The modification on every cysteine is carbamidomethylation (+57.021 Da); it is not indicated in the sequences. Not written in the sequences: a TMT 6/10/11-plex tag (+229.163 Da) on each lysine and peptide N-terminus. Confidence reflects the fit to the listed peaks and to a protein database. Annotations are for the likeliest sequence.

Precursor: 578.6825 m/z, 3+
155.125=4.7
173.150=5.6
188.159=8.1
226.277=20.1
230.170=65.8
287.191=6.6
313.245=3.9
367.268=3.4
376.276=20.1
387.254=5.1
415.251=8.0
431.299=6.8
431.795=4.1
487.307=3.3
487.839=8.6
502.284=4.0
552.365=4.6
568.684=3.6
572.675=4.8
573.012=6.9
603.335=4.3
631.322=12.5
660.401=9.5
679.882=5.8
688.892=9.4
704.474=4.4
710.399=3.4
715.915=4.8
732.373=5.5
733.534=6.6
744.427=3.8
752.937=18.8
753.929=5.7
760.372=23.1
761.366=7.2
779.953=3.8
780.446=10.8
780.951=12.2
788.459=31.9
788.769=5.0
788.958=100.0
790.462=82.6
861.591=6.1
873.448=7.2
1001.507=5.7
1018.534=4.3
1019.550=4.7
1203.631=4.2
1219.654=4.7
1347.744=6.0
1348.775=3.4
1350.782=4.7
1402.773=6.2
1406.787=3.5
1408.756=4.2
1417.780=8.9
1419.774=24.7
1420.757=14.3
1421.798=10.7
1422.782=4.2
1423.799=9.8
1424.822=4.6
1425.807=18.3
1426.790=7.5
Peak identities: 376.276 y_1 +K | 733.534 y_2 +K | 367.268 y_2++ | 861.591 y_3 +Q | 431.299 y_3++ | 487.839 y_4++ +I | 552.365 y_5++ +E | 660.401 y_7++ +SE | 287.191 b_1 +G | 415.251 b_2 +Q | 502.284 b_3 +S | 631.322 b_4 +E | 760.372 b_5 +E | 873.448 b_6 +I | 1001.507 b_7 +Q | 679.882 b_8++ +K | 715.915 y_8-NH3++ | 387.254 a_2 | 732.373 a_5 | 572.675 parent-H2O+++ | 573.012 parent-NH3+++ | 230.170 tag ion
Candidate: GQSEEIQKK, 99%
Mods: only the fixed ones
Chemical formula: C67[13C]12H135N16[15N]3O23
Calculated monoisotopic mass: 1733.0292 Da
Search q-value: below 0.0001
Protein: Large ribosomal subunit protein eL24 (RPL24, P83731)
Location: 62-70

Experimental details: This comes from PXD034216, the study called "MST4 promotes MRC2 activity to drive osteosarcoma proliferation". organism=Homo sapiens. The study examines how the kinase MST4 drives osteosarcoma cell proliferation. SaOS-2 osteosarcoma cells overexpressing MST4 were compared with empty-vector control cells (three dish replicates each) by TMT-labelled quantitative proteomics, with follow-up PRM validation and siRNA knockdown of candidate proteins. Experimental condition: strain: SaOS-2; material: osteosarcoma cells; tmt mix: MST4 overexpression and empty vector control, three replicates each. enzyme=trypsin. MS/MS on Orbitrap Fusion, fragmentation by HCD.